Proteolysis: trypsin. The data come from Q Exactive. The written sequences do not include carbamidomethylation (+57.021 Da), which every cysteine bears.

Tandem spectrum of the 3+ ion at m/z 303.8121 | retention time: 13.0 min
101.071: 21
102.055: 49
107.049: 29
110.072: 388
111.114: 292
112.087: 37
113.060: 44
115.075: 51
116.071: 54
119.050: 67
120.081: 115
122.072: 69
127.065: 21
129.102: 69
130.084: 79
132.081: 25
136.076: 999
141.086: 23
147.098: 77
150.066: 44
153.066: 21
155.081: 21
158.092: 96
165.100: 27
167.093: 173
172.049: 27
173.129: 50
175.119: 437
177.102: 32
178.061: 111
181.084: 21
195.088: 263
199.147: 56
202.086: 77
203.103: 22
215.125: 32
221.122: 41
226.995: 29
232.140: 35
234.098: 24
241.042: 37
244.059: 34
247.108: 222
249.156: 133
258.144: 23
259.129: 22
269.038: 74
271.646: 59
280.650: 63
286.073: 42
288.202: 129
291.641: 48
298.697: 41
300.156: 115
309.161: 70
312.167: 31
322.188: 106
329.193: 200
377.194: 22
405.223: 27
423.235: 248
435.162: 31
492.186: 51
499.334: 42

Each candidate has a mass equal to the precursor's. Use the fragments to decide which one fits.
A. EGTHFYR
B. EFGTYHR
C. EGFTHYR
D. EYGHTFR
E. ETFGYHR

Candidate D.

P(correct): 0.99
Fragment annotation: 136.076 (immonium Y), 175.119 (y1), 110.072 (immonium H), 195.088 (internal-GH), 423.235 (y3), 167.093 (internal-GH-CO), 120.081 (immonium F), 300.156 (y5-H2O++), 322.188 (y2), 158.092 (y1-NH3), 309.161 (y5++), 280.650 (y4++), 271.646 (y4-H2O++), 102.055 (a1), 112.087 (immonium R-NH3), 405.223 (y3-H2O)